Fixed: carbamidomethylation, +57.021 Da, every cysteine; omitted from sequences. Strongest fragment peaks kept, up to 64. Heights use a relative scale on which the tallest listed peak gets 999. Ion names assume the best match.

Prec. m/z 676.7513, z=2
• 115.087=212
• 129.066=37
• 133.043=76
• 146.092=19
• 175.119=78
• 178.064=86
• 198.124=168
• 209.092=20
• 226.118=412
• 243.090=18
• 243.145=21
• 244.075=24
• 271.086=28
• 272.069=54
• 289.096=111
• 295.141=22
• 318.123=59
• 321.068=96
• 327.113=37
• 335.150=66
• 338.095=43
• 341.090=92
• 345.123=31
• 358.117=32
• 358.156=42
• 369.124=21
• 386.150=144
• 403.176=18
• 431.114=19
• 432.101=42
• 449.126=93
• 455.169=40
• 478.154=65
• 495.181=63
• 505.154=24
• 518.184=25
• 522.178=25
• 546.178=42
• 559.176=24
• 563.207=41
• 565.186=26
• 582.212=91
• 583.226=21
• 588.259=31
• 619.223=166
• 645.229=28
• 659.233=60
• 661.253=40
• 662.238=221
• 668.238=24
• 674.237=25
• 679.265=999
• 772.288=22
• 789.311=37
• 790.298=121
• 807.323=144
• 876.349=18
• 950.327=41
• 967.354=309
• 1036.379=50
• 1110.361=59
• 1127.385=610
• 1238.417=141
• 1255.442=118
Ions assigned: 175.119 [y1 +R]; 335.150 [y2 +C]; 495.181 [y3 +C]; 582.212 [y4 +S]; 679.265 [y5 +P]; 807.323 [y6 +Q]; 967.354 [y7 +C]; 1127.385 [y8 +C]; 1255.442 [y9 +Q]; 226.118 [b2 +PQ]; 386.150 [b3 +C]; 546.178 [b4 +C]; 674.237 [b5 +Q]; 318.123 [y2-NH3]; 478.154 [y3-NH3]; 565.186 [y4-NH3]; 661.253 [y5-H2O]; 662.238 [y5-NH3]; 789.311 [y6-H2O]; 790.298 [y6-NH3]; 950.327 [y7-NH3]; 1110.361 [y8-NH3]; 1238.417 [y9-NH3]; 619.223 [y9-H2O 2+]; 209.092 [b2-NH3]; 369.124 [b3-NH3]; 198.124 [a2]; 358.156 [a3]; 518.184 [a4]; 668.238 [p-NH3 2+]; 289.096 [internal QC]; 321.068 [internal CC]; 327.113 [internal PSC-H2O]; 345.123 [internal PSC]; 449.126 [internal QCC]; 505.154 [internal PSCC]; 133.043 [C(cam) immonium]
Likeliest peptide: PQCCQPSCCR
Chance of being right: 0.99
Could also be: none
Modified residues: only the fixed ones
Elemental formula: C49H81N19O18S4
Error: -0.7 ppm
Matched intensity: 81%
Precursor neutral mass: 1351.488 Da
Stretches of unproven order: none

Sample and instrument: Sample conditions: run type: standard. The spectra were recorded with HCD fragmentation. Sample: chemically synthesised peptides.